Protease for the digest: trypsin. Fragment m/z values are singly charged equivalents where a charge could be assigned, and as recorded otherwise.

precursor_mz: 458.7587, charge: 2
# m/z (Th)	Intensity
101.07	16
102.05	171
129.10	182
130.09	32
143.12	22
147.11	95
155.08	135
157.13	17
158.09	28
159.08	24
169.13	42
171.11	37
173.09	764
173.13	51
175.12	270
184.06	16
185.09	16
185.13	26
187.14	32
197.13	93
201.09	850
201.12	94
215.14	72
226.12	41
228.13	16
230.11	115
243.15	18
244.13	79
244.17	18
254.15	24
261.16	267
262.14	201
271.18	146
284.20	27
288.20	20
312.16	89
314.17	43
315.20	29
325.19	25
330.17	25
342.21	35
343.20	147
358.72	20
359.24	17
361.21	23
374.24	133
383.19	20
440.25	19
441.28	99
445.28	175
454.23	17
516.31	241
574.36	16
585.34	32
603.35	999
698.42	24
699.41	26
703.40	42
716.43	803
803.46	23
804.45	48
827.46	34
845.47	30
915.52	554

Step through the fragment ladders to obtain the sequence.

The precursor at m/z 458.7587, charge 2+, has a neutral mass of 915.503 Da.

y fragments, read from the C-terminus, starting with one water and one proton (19.018):
y1 147.11: +128.09 = K
y2 261.16: +114.05 = N
y3 374.24: +113.08 = L/I
y4 445.28: +71.04 = A
y5 516.31: +71.03 = A
y6 603.35: +87.04 = S
y7 716.43: +113.08 = L/I
y8 845.47: +129.04 = E
Remainder from the last y ion to MH+: 71.04 = A

Series: b; read from: N-terminus; start: a proton (1.007):
b2 201.09: +200.08 = tentatively A + E, order unknown
b3 314.17: +113.08 = L/I

The matching peptide is AEISAALNK; 915.503 Da is its calculated mass. Telling L from I takes more than these masses.

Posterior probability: 99%
Explained peaks: 102.05 (imm(E)) | 129.10 (y_1-18) | 130.09 (y_1-17) | 147.11 (y_1) | 157.13 (internal AL-28) | 159.08 (internal SA) | 173.09 (a_2) | 173.13 (internal IS-28) | 185.13 (internal AL) | 201.09 (b_2) | 201.12 (internal IS) | 228.13 (internal LN) | 230.11 (internal SAA) | 243.15 (y_2-18) | 244.13 (y_2-17) | 261.16 (y_2) | 312.16 (internal EIS-18) | 314.17 (b_3) | 330.17 (internal EIS) | 343.20 (internal ISAA) | 358.72 (y_7^2) | 374.24 (y_3) | 383.19 (b_4-18) | 445.28 (y_4) | 454.23 (b_5-18) | 516.31 (y_5) | 585.34 (y_6-18) | 603.35 (y_6) | 698.42 (y_7-18) | 699.41 (y_7-17) | 716.43 (y_7) | 827.46 (y_8-18) | 845.47 (y_8)